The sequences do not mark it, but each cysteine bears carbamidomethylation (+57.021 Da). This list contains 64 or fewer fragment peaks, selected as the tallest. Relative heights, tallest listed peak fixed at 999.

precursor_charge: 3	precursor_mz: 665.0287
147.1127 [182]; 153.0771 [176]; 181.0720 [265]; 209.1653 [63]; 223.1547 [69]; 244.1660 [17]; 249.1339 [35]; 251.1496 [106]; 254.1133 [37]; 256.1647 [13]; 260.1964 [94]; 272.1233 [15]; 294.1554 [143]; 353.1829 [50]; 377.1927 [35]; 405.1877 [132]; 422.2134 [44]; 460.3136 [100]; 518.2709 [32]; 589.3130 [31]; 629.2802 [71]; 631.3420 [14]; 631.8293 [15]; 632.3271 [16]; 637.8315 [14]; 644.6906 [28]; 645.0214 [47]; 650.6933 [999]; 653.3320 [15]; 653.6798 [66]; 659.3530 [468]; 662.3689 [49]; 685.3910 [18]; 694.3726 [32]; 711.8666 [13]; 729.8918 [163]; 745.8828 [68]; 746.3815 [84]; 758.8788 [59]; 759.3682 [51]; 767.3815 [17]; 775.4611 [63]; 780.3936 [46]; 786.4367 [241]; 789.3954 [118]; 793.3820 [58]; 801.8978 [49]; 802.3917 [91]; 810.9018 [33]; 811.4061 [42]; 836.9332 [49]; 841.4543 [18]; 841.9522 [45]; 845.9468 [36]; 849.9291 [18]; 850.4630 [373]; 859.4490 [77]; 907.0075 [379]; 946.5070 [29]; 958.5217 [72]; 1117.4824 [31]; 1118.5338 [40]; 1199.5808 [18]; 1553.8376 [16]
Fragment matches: y1 = 147.11, y2 = 260.20, y4 = 460.31, y8 = 946.51, y11(2+) = 637.83, y12(2+) = 694.37, y13(2+) = 729.89, y14(2+) = 786.44, y15(2+) = 850.46, y16(2+) = 907.01, b1 = 181.07, b2 = 294.16, b3 = 422.21, b11(2+) = 653.33, b13(2+) = 767.38, b14(2+) = 810.90, y14-18 = 1553.84, y15-18(2+) = 841.45, y15-17(2+) = 841.95, b3-17 = 405.19, b4-17 = 518.27, b5-17 = 589.31, b13-17(2+) = 758.88, b14-18(2+) = 801.90, b14-17(2+) = 802.39, a1 = 153.08, precursor-17(3+) = 659.35, b14(2+) 13C = 811.41
Putative peptide: [+43.0058]-HLQLAIRGDEELDSLIK (0.99)
PTMs: carbamylation on the N-terminus; Molecular formula: C86H145N25O29; Residues the ladder does not order: R7-D9, L12-D13

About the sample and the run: The sample is from Homo sapiens. Experimental condition: strain: U2OS; treatment: hydroxyurea; time: 2 h; extract: His10-SUMO-2 conjugate purification (denaturing). Proteolytic enzyme: trypsin. Which fragmentation method? HCD.